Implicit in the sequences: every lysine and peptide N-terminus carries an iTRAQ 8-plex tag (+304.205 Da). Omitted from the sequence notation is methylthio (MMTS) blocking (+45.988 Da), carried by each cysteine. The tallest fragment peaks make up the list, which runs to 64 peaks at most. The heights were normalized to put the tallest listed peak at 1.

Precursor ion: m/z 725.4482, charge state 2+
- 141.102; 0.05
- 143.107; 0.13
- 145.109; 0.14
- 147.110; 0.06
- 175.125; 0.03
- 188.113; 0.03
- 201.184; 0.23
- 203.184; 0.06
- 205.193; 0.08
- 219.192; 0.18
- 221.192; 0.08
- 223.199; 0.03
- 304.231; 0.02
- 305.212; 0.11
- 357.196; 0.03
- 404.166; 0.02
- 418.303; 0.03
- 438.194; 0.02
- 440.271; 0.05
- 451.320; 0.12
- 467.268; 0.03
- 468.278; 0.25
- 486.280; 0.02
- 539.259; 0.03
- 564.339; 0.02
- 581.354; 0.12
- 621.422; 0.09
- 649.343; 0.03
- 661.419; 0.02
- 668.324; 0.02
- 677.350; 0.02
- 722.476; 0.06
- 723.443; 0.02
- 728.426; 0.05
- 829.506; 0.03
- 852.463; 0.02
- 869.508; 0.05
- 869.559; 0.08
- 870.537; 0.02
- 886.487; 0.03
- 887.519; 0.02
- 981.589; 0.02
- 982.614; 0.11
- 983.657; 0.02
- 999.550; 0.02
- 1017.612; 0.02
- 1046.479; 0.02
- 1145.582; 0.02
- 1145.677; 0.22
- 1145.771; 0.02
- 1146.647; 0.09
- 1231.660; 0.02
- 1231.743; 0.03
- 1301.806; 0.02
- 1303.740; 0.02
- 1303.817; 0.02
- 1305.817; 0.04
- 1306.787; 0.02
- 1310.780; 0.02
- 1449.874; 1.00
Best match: YLFTGLK
Match probability: 0.98
Precursor error: -2.4 ppm
Explained intensity: 22%
Bond coverage: 6 of 6
Protein match: Ubiquitin carboxyl-terminal hydrolase 14 (USP14, P54578)
Protein positions: 285-291
Neutral mass: 1448.882 Da
Fragment assignments: 468.278 = b1; 451.320 = y1; 581.354 = b2; 305.212 = whole tag; 982.614 = y6; 621.422 = y3; 722.476 = y4; 728.426 = b3; 886.487 = b5; 981.589 = b6-H2O

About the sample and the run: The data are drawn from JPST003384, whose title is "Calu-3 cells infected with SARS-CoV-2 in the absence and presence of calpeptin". Source species: Homo sapiens. Recorded for this sample: strain: Calu-3; material: cells. The protein sample was treated with trypsin for digestion. The instrument in this experiment was TripleTOF 5600.